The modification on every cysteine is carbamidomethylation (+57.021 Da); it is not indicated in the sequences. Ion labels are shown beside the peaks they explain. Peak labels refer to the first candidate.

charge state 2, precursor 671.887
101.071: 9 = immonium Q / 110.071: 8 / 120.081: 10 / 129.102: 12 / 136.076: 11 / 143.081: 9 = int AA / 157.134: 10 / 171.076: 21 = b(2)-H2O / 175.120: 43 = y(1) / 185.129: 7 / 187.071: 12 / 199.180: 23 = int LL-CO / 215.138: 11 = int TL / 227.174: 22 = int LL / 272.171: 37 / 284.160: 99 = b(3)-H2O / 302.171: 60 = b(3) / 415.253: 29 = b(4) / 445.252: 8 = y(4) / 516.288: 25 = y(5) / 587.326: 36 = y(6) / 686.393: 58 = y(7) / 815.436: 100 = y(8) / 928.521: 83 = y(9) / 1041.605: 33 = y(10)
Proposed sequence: STLLLEVAAQAAR, probability 99%
Modified residues: none; Formula: C58H103N17O19; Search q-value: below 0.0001; From protein: DNA repair protein RadA (radA, A0ACD4B4P7); Residues: 106-118; Precursor neutral mass: 1341.759 Da; Order not fixed by the main ion series: S1-L3, Q10-A12

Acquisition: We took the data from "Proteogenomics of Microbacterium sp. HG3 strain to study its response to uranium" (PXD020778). Organism(s): Microbacterium sp. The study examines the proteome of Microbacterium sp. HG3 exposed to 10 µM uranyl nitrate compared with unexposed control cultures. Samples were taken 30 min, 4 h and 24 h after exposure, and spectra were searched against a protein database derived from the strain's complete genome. Experimental condition: strain: HG3. Proteolysis: trypsin. Instrument: Q Exactive HF.